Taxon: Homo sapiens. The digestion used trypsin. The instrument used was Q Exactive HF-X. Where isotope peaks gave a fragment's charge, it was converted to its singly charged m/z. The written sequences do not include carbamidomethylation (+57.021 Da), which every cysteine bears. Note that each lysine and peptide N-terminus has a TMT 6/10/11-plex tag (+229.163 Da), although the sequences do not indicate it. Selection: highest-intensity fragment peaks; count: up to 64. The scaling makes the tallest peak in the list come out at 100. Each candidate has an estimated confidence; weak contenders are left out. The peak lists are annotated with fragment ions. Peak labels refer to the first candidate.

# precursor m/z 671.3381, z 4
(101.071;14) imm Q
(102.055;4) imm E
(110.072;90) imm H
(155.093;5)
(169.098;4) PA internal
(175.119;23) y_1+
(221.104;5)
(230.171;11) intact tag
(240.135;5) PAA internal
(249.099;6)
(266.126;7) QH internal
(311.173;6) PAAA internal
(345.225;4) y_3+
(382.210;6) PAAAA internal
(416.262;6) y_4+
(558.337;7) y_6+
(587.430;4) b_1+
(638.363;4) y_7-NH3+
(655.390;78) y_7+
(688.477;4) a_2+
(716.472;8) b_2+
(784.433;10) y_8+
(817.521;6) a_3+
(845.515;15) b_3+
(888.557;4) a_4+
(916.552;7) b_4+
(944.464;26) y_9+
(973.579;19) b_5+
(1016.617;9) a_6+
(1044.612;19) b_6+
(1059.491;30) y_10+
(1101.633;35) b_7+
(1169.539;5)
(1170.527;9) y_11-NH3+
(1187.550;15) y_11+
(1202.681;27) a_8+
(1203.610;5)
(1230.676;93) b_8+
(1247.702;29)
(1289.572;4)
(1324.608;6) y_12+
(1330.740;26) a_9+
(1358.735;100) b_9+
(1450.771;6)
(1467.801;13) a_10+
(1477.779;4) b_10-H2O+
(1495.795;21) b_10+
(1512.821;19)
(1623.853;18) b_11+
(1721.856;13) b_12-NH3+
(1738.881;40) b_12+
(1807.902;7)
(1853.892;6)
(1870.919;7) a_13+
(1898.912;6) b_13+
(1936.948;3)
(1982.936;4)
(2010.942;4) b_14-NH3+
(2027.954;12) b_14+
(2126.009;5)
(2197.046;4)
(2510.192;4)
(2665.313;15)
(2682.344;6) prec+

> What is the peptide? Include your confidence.
KEEAGAGEQHQDCEPAAAAVR, probability 99%

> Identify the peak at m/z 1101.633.
The ion observed at m/z 1101.633 is b_7+. It represents the first 7 residues (KEEAGAG), charge 1+.